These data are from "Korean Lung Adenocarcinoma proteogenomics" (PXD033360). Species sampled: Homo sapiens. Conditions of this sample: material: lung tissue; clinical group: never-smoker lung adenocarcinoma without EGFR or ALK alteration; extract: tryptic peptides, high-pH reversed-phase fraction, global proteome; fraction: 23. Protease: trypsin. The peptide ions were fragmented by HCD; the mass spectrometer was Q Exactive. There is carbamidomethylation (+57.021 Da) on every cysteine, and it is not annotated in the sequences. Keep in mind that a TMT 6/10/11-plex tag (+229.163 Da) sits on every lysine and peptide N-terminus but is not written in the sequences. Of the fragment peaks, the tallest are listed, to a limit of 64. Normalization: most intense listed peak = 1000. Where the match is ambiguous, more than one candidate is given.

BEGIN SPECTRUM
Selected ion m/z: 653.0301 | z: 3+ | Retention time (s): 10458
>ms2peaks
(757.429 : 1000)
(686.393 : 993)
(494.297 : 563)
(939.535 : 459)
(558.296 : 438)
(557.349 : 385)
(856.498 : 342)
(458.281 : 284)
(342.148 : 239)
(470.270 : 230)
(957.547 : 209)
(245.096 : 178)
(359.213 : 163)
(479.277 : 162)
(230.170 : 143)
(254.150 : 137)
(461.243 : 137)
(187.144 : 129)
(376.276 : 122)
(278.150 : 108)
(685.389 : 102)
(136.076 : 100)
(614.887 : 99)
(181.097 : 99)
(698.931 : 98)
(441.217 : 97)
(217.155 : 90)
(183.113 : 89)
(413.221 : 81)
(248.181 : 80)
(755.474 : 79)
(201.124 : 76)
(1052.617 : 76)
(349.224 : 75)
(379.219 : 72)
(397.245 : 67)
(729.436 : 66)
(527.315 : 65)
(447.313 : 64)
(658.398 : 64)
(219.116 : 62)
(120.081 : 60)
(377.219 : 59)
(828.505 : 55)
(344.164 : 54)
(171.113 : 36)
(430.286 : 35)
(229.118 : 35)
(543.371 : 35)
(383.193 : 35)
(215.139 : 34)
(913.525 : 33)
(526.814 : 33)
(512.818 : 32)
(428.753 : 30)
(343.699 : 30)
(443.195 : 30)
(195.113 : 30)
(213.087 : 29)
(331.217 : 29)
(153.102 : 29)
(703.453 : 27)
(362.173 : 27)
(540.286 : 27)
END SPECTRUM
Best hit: EVVEAVTIVETPPM[Oxidation]VV (80%); else EVVEAVTIVETPP[Oxidation]MVV (20%)
Positional isomers that this scan does not fully resolve.
Species: Homo sapiens; Precursor neutral mass: 1956.068 Da
Fragment annotation (first sequence):
  171.113 internal AV
  183.113 internal VT-H2O
  187.144 internal TI-CO
  195.113 internal PP
  201.124 internal VT
  215.139 internal TI
  217.155 y2
  229.118 internal VE
  230.170 tag ion
  245.096 internal PM[Oxidation]
  331.217 a1
  342.148 internal PPM[Oxidation]
  344.164 internal PM[Oxidation]V
  359.213 b1
  397.245 y4-CH4SO
  430.286 a2
  441.217 internal PPM[Oxidation]V
  443.195 internal TPPM[Oxidation]
  458.281 b2
  461.243 y4
  494.297 y5-CH4SO
  557.349 b3
  558.296 y5
  658.398 a4
  686.393 b4
  729.436 a5
  757.429 b5
  828.505 a6
  856.498 b6
  939.535 b7-H2O
  957.547 b7
  1052.617 b8-H2O